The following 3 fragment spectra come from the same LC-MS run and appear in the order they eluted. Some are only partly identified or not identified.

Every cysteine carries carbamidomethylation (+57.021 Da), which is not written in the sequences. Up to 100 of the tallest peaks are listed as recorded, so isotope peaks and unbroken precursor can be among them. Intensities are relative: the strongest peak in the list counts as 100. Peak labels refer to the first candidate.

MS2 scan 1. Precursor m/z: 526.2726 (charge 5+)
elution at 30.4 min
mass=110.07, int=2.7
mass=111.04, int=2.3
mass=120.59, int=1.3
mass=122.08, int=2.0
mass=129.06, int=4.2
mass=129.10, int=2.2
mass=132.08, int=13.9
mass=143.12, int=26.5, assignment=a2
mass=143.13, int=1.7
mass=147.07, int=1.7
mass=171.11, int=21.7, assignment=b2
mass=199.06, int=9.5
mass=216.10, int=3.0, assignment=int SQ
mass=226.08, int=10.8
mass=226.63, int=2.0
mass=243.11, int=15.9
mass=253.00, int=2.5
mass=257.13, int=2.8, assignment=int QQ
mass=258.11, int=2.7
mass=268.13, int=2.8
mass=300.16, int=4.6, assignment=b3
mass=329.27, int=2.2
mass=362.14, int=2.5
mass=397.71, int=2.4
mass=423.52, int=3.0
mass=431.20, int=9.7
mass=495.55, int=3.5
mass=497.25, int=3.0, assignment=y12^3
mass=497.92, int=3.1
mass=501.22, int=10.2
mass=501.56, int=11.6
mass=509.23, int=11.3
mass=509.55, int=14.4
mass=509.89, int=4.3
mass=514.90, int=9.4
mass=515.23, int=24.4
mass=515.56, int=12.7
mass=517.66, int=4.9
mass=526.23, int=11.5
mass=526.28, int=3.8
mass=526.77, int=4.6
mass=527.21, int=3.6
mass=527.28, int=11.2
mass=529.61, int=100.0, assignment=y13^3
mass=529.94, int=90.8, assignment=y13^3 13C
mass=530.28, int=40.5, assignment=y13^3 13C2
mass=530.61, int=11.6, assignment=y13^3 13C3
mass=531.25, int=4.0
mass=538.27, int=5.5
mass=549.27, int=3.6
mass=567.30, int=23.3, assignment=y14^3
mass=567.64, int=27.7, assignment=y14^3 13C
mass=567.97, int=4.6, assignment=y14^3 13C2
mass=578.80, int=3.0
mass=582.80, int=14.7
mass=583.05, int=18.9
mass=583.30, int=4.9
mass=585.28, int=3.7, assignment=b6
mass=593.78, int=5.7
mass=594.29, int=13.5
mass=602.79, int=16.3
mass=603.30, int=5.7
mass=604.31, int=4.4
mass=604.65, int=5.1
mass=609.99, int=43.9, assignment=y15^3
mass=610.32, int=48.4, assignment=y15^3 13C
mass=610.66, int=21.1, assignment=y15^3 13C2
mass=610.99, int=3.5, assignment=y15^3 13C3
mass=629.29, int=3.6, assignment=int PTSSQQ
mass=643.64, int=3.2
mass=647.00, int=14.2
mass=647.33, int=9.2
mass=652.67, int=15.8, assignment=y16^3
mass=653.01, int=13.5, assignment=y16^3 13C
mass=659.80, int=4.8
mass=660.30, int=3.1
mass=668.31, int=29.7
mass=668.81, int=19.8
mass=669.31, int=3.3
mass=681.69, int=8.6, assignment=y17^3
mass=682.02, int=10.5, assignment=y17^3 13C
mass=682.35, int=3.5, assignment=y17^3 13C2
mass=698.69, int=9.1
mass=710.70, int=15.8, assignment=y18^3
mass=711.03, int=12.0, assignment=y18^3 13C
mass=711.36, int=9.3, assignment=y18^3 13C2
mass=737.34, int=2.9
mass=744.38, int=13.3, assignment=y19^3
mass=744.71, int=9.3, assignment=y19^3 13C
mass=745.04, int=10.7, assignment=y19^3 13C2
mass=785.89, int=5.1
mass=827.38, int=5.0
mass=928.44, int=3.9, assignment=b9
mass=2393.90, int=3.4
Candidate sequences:
1) AVEPTSSQQIPNRETSEANKERR (confidence 0.90)
Chemical formula: C106H179N37O41 | Precursor error: +7.9 ppm | Share of listed intensity explained: 57% | From protein: Probable methyltransferase-like protein 25 (METTL25, Q8N6Q8) | Neutral mass: 2626.327 Da | Order taken from the database: A1-V2, N12-R23

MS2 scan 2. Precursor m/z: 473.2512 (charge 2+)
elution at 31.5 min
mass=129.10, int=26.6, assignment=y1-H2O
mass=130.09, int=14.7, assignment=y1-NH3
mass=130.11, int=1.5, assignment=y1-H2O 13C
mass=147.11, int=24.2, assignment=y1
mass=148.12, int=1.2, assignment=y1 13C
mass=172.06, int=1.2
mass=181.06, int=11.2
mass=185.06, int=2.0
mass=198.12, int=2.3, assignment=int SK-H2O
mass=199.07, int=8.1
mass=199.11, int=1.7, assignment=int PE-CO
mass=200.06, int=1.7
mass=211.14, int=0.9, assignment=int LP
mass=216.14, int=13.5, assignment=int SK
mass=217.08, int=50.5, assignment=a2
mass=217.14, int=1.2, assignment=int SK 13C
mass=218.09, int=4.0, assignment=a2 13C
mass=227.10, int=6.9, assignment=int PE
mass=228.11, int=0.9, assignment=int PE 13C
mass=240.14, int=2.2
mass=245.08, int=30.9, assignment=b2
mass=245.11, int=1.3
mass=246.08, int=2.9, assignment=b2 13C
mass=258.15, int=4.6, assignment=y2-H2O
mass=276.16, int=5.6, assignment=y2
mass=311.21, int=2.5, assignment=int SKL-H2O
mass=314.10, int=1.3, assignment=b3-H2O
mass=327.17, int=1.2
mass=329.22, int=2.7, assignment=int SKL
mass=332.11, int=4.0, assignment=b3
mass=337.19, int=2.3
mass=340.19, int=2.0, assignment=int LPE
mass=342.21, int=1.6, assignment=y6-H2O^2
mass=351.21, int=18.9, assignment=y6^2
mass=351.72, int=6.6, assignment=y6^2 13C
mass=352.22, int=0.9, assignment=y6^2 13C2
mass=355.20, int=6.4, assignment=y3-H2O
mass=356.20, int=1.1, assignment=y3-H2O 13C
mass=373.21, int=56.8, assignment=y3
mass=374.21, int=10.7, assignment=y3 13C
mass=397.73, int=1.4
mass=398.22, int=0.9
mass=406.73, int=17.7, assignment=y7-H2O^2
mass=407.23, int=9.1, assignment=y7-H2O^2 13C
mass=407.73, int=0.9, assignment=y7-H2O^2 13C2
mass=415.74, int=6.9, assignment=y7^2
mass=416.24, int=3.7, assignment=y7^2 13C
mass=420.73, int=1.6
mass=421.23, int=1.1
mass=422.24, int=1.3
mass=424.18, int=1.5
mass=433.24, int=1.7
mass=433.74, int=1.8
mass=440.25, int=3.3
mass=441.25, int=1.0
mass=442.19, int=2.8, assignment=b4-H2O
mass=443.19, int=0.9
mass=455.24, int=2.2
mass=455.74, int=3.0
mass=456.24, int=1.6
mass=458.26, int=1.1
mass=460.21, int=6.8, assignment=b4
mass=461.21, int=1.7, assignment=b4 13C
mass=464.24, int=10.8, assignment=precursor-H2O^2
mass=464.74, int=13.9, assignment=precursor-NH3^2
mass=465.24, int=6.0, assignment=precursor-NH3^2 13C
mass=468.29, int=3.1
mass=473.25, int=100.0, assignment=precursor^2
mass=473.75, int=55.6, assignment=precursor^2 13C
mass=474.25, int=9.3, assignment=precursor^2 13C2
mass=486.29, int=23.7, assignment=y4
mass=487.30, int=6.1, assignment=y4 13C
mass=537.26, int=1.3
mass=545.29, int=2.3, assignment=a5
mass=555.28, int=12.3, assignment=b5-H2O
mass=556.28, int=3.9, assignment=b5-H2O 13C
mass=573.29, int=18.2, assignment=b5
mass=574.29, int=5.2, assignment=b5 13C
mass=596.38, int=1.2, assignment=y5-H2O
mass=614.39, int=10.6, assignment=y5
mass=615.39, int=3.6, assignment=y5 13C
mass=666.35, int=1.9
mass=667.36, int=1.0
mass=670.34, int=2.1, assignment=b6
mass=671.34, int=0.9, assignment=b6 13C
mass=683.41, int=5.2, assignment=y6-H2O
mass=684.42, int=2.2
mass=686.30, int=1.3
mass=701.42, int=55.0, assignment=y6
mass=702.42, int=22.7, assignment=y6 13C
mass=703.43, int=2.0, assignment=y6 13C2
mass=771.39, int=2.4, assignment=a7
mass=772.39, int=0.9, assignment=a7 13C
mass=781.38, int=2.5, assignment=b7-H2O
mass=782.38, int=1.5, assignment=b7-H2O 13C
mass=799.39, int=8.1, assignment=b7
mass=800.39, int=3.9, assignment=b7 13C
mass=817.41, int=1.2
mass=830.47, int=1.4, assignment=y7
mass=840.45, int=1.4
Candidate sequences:
1) DESKLPEK (confidence 0.99)
Chemical formula: C40H68N10O16 | Precursor error: +6.7 ppm | Share of listed intensity explained: 92% | From protein: Probable methyltransferase-like protein 25 (METTL25, Q8N6Q8) | Neutral mass: 944.488 Da | Order taken from the database: none

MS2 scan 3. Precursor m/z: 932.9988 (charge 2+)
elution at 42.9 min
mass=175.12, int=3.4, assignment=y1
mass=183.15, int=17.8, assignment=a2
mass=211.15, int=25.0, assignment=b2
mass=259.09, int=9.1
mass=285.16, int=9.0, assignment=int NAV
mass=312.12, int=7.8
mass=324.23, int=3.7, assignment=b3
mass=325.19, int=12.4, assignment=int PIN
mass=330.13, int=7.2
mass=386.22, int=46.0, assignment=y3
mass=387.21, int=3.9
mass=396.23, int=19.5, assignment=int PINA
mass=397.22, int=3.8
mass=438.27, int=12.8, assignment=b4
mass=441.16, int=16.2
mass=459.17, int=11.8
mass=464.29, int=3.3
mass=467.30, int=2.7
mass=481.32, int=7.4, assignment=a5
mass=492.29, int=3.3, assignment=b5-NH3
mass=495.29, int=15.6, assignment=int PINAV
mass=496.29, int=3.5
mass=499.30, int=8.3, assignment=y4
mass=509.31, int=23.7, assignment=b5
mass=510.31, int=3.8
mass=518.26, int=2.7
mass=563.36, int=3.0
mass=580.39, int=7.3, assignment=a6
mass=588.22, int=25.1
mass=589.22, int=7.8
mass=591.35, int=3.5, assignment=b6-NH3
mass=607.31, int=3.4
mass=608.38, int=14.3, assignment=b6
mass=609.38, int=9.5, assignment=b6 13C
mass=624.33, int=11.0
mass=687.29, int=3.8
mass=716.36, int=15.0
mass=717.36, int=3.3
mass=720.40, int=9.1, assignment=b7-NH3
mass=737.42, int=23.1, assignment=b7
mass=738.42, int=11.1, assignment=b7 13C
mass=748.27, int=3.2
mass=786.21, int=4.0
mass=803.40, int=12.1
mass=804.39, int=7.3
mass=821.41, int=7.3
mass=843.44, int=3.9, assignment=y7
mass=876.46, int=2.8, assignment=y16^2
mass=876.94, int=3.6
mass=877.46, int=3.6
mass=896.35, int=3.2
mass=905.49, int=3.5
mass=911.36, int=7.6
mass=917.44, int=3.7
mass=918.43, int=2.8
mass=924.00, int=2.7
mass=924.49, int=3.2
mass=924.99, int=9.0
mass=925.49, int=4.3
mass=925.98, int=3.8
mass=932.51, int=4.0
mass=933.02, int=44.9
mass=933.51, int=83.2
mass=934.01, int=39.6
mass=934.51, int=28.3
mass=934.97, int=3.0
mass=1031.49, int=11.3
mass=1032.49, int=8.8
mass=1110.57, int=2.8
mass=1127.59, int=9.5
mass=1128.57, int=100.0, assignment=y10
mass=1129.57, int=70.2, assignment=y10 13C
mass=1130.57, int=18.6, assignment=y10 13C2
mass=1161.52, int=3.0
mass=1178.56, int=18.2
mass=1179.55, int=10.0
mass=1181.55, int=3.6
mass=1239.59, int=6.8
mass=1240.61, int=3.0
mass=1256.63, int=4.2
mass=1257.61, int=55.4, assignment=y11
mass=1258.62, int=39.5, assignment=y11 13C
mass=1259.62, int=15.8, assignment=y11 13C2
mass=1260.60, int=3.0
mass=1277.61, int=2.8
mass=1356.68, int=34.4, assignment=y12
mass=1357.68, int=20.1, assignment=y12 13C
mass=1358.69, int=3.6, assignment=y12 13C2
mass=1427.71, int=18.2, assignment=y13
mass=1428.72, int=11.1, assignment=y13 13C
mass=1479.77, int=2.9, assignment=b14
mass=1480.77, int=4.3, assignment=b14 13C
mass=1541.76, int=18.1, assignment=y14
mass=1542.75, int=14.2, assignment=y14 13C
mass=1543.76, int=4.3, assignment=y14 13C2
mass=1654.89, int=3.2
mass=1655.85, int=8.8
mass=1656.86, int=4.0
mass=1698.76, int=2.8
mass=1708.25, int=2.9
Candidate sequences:
1) LPINAVEPTSSQ[Deamidated]QIPNR (confidence 0.55)
2) LPINAVEPTSSQQ[Deamidated]IPNR (confidence 0.45)
From protein: Probable methyltransferase-like protein 25 (METTL25, Q8N6Q8) | Neutral mass: 1863.983 Da

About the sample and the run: Source organism: Homo sapiens. Fragmentation type: HCD.